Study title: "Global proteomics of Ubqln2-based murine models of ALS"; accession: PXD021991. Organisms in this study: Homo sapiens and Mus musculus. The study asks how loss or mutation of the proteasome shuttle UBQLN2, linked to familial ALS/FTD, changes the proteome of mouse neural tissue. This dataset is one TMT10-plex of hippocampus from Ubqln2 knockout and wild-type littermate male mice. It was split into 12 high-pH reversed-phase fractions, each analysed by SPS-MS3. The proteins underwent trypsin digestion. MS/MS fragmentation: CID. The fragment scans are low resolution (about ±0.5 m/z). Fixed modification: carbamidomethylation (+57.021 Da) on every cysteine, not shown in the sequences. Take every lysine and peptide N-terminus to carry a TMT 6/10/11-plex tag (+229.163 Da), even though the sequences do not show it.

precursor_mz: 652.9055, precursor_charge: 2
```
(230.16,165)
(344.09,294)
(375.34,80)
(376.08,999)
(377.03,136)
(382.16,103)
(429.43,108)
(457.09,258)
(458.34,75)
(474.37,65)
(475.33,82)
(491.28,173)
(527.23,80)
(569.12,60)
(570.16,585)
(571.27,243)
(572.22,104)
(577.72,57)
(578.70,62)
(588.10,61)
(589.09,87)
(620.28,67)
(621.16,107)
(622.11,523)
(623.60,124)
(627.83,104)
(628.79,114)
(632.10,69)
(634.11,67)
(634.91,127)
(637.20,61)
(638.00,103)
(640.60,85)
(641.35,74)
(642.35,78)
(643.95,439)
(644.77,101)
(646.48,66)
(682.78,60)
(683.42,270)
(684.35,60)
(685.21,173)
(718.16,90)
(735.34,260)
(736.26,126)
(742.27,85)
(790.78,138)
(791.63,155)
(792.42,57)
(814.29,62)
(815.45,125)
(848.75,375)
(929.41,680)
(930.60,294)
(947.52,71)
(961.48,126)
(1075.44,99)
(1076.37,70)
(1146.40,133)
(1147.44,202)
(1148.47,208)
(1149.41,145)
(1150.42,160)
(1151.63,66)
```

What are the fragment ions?
376.08 (y1); 491.28 (y2); 622.11 (y3); 735.34 (y4); 848.75 (y5); 961.48 (y6); 344.09 (b1); 457.09 (b2); 570.16 (b3); 683.42 (b4); 814.29 (b5); 929.41 (b6); 643.95 (parent-H2O^2+); 377.03 (y1 13C); 571.27 (b3 13C); 684.35 (b4 13C); 736.26 (y4 13C); 930.60 (b6 13C)

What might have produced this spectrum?
NLLLMDK
Certainty: 99%
Next best: none

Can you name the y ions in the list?
y1, y2, y3, y4, y5 and y6.

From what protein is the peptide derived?
Ryanodine receptor 2 (RYR2, Q92736, Homo sapiens), residues 313 to 319 (shared; other genes: 1).

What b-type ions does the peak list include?
b1, b2, b3, b4, b5 and b6.